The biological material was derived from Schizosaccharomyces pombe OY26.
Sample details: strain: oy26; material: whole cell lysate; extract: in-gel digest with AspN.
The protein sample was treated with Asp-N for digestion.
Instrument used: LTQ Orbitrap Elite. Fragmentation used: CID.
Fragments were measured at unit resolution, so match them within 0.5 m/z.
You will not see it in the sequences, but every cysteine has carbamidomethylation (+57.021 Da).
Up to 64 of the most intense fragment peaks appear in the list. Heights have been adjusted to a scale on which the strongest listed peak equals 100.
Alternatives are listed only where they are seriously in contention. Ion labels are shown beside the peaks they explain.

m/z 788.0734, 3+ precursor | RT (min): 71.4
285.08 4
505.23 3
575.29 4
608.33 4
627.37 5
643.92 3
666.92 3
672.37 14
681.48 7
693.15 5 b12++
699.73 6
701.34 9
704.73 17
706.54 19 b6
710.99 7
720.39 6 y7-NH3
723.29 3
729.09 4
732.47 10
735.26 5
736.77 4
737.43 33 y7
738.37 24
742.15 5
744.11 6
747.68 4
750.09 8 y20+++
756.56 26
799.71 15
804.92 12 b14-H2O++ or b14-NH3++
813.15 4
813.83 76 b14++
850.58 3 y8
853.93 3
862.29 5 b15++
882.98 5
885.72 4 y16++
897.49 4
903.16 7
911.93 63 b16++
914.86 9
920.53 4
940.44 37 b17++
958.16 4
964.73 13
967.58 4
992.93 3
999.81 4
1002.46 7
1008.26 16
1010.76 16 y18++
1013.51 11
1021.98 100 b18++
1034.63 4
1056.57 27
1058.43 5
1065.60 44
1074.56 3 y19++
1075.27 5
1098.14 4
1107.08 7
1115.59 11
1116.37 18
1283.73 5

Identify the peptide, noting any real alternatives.
DVKSYIKSSGYRQIPVGYSTN
Confidence in the match: high